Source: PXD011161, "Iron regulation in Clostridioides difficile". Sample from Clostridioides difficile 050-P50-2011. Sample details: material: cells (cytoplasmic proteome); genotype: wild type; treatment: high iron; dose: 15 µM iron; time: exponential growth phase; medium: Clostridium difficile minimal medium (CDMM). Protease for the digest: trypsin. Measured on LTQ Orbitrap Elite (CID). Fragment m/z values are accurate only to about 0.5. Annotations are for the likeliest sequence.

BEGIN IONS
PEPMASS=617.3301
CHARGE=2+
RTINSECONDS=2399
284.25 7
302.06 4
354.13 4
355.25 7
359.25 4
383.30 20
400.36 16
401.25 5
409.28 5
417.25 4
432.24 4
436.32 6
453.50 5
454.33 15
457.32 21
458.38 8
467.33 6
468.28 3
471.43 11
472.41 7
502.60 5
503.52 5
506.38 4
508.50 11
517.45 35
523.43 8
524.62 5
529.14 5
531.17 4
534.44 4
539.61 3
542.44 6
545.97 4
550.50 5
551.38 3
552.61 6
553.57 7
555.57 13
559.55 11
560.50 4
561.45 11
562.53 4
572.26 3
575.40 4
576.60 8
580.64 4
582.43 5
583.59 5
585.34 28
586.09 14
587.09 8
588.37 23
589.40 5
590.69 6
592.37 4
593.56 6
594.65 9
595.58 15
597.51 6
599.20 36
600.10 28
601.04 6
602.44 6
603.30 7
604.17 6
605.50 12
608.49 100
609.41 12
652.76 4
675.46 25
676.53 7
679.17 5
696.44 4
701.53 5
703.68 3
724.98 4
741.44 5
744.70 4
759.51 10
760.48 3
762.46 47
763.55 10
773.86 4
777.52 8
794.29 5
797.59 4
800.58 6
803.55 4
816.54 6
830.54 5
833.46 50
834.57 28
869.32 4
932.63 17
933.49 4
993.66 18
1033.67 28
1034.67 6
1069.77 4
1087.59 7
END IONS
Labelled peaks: {"400.36": "y4", "457.32": "y5 +G", "588.37": "y6 +M", "675.46": "y7 +S", "762.46": "y8 +S", "833.46": "y9 +A", "932.63": "y10 +V", "1033.67": "y11 +T", "517.45": "y11++", "472.41": "b5", "559.55": "b6 +S", "777.52": "b8 +SM", "1087.59": "b12", "508.50": "y11-H2O++", "284.25": "b3-H2O", "454.33": "b5-H2O", "759.51": "b8-H2O", "383.30": "b4-H2O or y4-NH3", "608.49": "p-H2O++", "458.38": "y5 isotope", "560.50": "b6 isotope", "589.40": "y6 isotope", "676.53": "y7 isotope", "760.48": "b8-H2O isotope", "763.55": "y8 isotope", "933.49": "y10 isotope", "1034.67": "y11 isotope"}
Likeliest peptide: SITVASSMGPGVK [0.99]
Elemental formula: C52H92N14O18S
Monoisotopic mass: 1232.6435 Da
Precursor mass error: +1.8 ppm
Explained intensity: 49%
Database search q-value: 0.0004
Species: Clostridioides difficile
Order not fixed by the main ion series: S1-I2, P10-V12